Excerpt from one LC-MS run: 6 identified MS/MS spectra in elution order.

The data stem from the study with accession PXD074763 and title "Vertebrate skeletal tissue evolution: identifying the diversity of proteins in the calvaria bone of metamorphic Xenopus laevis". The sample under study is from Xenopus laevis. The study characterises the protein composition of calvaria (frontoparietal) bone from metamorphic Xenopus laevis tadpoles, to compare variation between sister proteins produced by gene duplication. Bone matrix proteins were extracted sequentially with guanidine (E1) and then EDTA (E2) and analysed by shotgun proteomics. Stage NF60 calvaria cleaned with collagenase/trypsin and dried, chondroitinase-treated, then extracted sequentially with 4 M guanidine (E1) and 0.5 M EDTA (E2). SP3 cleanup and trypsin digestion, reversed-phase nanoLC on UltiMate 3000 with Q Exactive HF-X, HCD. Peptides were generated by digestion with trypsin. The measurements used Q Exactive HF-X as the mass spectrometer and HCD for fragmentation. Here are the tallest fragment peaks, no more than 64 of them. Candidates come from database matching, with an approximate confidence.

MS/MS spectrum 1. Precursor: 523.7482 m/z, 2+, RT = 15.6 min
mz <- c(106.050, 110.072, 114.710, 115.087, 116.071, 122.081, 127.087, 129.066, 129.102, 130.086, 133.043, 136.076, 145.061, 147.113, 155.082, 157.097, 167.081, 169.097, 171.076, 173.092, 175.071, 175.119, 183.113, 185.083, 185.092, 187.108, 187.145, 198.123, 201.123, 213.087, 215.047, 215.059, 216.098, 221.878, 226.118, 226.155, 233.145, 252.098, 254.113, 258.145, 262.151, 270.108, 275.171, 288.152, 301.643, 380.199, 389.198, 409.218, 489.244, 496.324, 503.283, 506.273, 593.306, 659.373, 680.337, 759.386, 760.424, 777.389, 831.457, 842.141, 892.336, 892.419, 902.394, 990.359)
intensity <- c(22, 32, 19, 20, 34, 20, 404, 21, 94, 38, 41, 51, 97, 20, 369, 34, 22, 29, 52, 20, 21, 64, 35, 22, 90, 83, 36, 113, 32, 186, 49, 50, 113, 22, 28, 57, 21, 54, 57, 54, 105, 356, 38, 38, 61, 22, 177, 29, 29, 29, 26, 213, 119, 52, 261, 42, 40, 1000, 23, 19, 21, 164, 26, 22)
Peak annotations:
175.119 y1 +R
409.218 y3 +AY
506.273 y4 +P
593.306 y5 +S
680.337 y6 +S
777.389 y7 +P
389.198 y7²⁺
892.419 y8 +D
155.082 b2 +GP
270.108 b3 +D
489.244 y4-NH3
288.152 y5-H2O²⁺
252.098 b3-H2O
127.087 a2
157.097 int. PS-CO
167.081 int. PS-H2O
169.097 int. PA
175.071 int. SS
185.092 int. PS
213.087 int. PD
136.076 imm(Y)
Proposed peptide: GPDPSSPAYR
Chance of being right: 99%
Lower-ranked matches: none found
Intensity explained: 67%
Stretches of unproven order: G1-P2, A8-Y9

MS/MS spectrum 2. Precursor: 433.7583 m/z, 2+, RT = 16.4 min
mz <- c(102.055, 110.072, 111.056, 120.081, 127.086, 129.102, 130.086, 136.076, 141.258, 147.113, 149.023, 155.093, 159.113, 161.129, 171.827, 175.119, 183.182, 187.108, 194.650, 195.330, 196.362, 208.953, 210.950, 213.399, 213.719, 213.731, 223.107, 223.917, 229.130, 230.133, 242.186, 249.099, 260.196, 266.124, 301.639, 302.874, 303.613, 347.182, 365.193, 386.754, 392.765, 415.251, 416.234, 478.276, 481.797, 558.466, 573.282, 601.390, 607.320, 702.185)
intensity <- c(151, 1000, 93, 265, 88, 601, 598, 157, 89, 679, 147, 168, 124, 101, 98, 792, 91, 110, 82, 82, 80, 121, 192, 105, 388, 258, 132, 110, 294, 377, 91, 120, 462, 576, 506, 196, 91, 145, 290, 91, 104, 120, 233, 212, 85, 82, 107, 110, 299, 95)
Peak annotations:
147.113 y1 +K
260.196 y2 +L
601.390 y5 +VIE
266.124 b2 +HQ
365.193 b3 +V
478.276 b4 +I
607.320 b5 +E
129.102 y1-H2O
130.086 y1-NH3
242.186 y2-H2O
249.099 b2-NH3
347.182 b3-H2O
102.055 imm(E)
110.072 imm(H)
Proposed peptide: HQVIELK
Chance of being right: 95%
Lower-ranked matches: none found
Intensity explained: 46%
Stretches of unproven order: H1-Q2

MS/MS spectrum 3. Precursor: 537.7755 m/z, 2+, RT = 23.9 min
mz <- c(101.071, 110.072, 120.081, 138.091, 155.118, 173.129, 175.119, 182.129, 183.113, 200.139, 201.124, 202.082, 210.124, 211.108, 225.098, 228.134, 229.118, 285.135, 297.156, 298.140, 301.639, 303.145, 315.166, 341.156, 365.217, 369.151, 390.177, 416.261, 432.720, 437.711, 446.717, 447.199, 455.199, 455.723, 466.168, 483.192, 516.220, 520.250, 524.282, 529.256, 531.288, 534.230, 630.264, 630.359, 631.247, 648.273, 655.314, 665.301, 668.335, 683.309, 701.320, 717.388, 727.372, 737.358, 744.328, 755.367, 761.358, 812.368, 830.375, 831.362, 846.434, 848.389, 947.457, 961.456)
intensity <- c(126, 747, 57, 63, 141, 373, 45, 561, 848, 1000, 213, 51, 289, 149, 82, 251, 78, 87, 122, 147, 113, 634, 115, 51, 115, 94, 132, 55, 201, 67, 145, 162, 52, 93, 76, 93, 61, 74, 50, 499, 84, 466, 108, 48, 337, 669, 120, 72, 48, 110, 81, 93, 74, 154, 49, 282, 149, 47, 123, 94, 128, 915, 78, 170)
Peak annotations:
175.119 y1 +R
416.261 y3 +QL
531.288 y4 +D
630.359 y5 +V
717.388 y6 +S
846.434 y7 +E
961.456 y8 +D
229.118 b2 +ID
211.108 b2-H2O
201.124 a2
529.256 p-NH3²⁺
101.071 imm(Q)
Proposed peptide: IDESVDQLR
Chance of being right: 90%
Lower-ranked matches: none found
Intensity explained: 13%
Stretches of unproven order: Q7-L8

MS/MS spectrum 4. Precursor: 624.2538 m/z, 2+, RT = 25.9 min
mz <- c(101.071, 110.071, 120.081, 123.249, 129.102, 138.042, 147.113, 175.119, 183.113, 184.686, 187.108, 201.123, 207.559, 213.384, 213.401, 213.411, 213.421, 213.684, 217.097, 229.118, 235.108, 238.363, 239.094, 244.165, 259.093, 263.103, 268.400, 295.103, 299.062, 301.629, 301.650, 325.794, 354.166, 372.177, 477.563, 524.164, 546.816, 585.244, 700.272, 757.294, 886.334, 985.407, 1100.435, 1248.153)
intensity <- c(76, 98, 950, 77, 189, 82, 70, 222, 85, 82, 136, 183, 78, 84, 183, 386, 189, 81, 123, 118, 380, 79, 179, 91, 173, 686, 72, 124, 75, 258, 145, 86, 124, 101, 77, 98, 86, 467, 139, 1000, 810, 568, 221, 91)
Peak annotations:
175.119 y1 +R
585.244 y4 +SYC[Carbamidomethyl]
700.272 y5 +D
757.294 y6 +G
886.334 y7 +E
985.407 y8 +V
1100.435 y9 +D
263.103 b2 +FD
235.108 a2
201.123 int. VE-CO
229.118 int. VE
120.081 imm(F)
Proposed peptide: FDVEGDSYC[Carbamidomethyl]R
Chance of being right: 99%
Lower-ranked matches: none found
Intensity explained: 60%
Stretches of unproven order: S7-C9

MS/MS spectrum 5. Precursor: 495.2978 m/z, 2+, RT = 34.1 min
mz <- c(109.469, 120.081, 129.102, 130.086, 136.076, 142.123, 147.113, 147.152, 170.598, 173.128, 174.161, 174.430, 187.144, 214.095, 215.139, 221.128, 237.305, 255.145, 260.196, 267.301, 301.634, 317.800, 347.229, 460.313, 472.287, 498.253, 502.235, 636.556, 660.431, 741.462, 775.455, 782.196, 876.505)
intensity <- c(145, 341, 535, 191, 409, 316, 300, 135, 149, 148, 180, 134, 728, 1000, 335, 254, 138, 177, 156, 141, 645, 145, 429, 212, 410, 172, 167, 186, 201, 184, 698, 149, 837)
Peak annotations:
147.113 y1 +K
260.196 y2 +L
347.229 y3 +S
460.313 y4 +I
660.431 y6 +SL
775.455 y7 +D
876.505 y8 +T
215.139 b2 +IT
129.102 y1-H2O
130.086 y1-NH3
187.144 a2
Proposed peptide: ITDSLISLK
Chance of being right: 99%
Lower-ranked matches: none found
Intensity explained: 45%
Organism: Xenopus laevis
Stretches of unproven order: S4-L5

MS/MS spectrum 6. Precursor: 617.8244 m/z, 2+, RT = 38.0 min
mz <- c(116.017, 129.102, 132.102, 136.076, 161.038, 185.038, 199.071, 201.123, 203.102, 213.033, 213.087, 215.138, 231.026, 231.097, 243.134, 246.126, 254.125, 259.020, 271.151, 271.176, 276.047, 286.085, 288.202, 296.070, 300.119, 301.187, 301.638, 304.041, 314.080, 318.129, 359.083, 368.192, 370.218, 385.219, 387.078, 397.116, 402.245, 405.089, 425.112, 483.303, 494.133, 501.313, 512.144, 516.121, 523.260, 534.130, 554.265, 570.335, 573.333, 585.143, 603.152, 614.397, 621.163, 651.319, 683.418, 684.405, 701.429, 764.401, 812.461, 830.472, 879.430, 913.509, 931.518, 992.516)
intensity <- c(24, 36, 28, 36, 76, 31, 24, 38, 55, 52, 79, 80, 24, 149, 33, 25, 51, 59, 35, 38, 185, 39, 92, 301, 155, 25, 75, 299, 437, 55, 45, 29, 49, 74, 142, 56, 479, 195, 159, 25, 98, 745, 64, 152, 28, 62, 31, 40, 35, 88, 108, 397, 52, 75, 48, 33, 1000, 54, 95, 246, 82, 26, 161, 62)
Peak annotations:
523.260 y4
651.319 y5 +Q
764.401 y6 +I
879.430 y7 +D
992.516 y8 +L
243.134 b2 +EL
215.138 a2
136.076 imm(Y)
Proposed peptide: ELLDIQNAYR
Chance of being right: 90%
Lower-ranked matches: none found
Intensity explained: 6%
Stretches of unproven order: E1-L2, N7-R10